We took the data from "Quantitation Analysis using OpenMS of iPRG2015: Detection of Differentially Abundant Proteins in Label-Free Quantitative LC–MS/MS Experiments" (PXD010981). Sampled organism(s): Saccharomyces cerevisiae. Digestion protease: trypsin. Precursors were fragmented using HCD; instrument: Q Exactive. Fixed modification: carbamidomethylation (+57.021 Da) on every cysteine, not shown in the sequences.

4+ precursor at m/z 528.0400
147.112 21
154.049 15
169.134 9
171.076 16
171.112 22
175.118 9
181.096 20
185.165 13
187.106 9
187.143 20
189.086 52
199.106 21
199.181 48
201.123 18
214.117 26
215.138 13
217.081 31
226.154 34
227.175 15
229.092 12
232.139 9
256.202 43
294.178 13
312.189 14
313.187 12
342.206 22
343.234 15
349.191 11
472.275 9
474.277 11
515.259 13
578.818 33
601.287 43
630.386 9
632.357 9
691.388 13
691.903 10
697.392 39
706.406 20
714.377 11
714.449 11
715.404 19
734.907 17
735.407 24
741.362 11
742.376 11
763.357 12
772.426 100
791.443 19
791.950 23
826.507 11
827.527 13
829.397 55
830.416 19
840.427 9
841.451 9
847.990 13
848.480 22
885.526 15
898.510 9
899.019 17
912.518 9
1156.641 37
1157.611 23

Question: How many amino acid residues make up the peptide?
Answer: Its length is 19 residues.

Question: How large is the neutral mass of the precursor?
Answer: 2108.131 Da [(m/z − 1.00728) × 4].

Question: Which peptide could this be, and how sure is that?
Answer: SEPTIISPKPFSKPQEPVK, 0.90

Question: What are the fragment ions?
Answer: 147.112: y1, 189.086: a2, 217.081: b2, 294.178: int. PTI-18, 312.189: int. PTI, 313.187: int. SPK, 343.234: y3, 349.191: y6^2+, 472.275: y4, 578.818: y10^2+, 691.388: y12^2+, 697.392: y6, 734.907: y13^2+, 735.407: y13^2+ isotope, 791.443: y14^2+, 791.950: y14^2+ isotope, 847.990: y15^2+, 898.510: y16^2+, 899.019: y16^2+ isotope, 912.518: y8, 1156.641: y10